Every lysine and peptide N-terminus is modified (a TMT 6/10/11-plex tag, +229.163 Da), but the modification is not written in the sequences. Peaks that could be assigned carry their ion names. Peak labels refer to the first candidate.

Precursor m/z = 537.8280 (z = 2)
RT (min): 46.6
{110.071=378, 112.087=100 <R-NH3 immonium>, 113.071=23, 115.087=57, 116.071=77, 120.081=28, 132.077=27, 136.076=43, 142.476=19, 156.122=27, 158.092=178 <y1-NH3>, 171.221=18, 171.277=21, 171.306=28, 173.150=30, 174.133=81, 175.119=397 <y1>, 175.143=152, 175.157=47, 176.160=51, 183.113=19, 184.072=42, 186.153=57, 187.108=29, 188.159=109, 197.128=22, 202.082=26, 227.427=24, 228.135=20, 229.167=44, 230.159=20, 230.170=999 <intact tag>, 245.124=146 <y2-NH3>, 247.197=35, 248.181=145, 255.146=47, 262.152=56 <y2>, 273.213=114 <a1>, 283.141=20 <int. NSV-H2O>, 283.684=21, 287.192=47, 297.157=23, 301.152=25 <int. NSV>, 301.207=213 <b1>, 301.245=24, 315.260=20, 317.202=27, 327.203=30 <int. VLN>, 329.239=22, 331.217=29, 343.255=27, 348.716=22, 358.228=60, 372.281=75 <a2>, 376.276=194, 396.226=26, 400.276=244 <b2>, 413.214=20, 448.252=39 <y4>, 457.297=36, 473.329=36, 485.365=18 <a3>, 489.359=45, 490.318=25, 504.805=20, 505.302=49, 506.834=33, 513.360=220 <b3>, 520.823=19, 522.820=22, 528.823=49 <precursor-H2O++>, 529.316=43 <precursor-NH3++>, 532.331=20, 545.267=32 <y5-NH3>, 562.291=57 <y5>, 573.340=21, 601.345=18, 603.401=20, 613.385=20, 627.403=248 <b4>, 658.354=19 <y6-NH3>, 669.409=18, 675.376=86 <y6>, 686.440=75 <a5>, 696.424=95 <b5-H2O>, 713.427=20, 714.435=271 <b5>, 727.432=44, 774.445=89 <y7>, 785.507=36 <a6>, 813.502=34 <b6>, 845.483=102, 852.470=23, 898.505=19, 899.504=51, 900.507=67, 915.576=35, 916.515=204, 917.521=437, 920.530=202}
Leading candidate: AVLNSVSR
Match confidence: 0.99
Runners-up: none
Modified residues: only the fixed ones
Mass error: +1.7 ppm
Observed mass: 1073.641 Da
Residues whose order the peaks leave open: none

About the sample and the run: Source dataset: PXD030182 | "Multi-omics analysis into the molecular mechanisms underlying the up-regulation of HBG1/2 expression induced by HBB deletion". This sample is of Homo sapiens origin. Recorded for this sample: strain: HUDEP2; material: cells; mixed conditions: wild type and HBB knockout. The protease used was trypsin. Which instrument and fragmentation? LTQ Orbitrap and HCD.